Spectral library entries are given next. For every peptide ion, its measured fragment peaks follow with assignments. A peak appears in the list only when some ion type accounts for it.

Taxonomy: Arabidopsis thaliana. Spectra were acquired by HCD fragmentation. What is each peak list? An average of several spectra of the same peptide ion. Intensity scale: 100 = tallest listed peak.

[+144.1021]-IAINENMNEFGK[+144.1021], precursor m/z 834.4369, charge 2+
145.109 100 tag ion
226.082 5 internal NE-18
230.199 14 a1
244.094 8 internal NE
246.094 3 internal NM
258.194 28 b1
291.216 29 y1
292.215 3 y1 isotope
301.235 4 a2
329.232 34 b2
348.237 46 y2
358.137 2 internal NEN
414.320 14 a3
442.317 12 b3
495.307 19 y3
556.358 6 b4
606.337 8 y4-18
624.345 5 y4
685.396 3 b5
738.389 5 y5
799.438 3 b6
869.431 4 y6
Estimated probability: 99%

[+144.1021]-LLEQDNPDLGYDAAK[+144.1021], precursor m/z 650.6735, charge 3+
136.077 54 immonium Y
145.109 67 tag ion
258.195 17 b1
291.217 100 y1
362.255 45 y2
433.289 54 y3
500.324 19 b3
548.314 29 y4
628.390 20 b4
743.406 19 b5
768.403 18 y6
857.452 15 b6
Estimated probability: 99%

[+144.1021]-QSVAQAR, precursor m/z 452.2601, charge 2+
101.071 13 immonium Q
145.108 61 tag ion
157.107 5 y1-18
158.092 54 y1-17
159.112 13 internal SV-28
175.118 100 y1
187.107 17 internal SV
200.102 36 internal AQ
229.129 28 y2-17
245.173 20 a1
246.155 20 y2
258.144 7 internal SVA
271.139 10 internal AQA
273.167 29 b1
299.170 7 internal VAQ
357.186 12 y3-17
360.198 19 b2
374.212 8 y3
386.202 13 internal SVAQ
428.224 12 y4-17
431.273 14 a3
441.258 10 b3-18
443.745 13 p-17^2+
459.267 32 b3
513.276 8 b4-17
530.305 28 b4
544.318 16 y5
631.351 80 y6
658.358 9 b5
Estimated probability: 99%

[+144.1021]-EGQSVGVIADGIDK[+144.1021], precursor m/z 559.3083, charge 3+
143.118 11 internal GI-28
145.108 84 tag ion
171.112 8 internal GI
246.157 10 a1
274.152 17 b1
291.215 100 y1
406.242 30 y2
459.238 15 b3
528.259 14 b4-18
546.266 19 b4
576.347 27 y4
702.353 66 b6
801.425 16 b7
Estimated probability: 99%